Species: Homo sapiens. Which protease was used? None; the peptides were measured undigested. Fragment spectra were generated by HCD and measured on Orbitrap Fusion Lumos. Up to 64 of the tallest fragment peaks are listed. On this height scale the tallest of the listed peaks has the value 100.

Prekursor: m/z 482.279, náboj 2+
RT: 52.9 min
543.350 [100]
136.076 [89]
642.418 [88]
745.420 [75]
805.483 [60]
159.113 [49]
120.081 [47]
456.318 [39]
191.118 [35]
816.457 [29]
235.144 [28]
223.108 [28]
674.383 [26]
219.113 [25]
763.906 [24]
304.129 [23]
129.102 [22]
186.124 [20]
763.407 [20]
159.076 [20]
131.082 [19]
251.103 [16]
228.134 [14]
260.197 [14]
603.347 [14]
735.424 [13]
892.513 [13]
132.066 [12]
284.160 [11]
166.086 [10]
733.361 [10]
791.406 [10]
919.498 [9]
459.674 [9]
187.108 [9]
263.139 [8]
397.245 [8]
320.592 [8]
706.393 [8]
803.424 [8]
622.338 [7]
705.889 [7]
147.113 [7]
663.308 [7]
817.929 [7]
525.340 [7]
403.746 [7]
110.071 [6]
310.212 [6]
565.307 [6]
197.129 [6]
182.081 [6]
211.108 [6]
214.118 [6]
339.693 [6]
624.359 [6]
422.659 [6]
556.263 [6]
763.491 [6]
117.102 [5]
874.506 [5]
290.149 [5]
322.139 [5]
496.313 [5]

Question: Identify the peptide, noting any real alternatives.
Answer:
1. ASYVSPVLK, confident

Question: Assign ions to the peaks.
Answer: 129.102 y1-H2O+, 131.082 a2+, 136.076 imm. Y, 147.113 y1+, 159.076 b2+, 159.113 int(VS-CO), 187.108 int(VS), 197.129 int(PV), 223.108 int(SY-CO), 235.144 int(YV-CO), 251.103 int(SY), 260.197 y2+, 263.139 int(YV), 284.160 int(VSP), 304.129 b3-H2O+, 310.212 int(PVL), 322.139 b3+, 397.245 int(SPVL), 456.318 y4+, 525.340 y5-H2O+, 543.350 y5+, 642.418 y6+, 805.483 y7+, 874.506 y8-H2O+, 892.513 y8+

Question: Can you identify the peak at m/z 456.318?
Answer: What appears at m/z 456.318 is y4+, namely the last 4 residues (PVLK), charge 1+.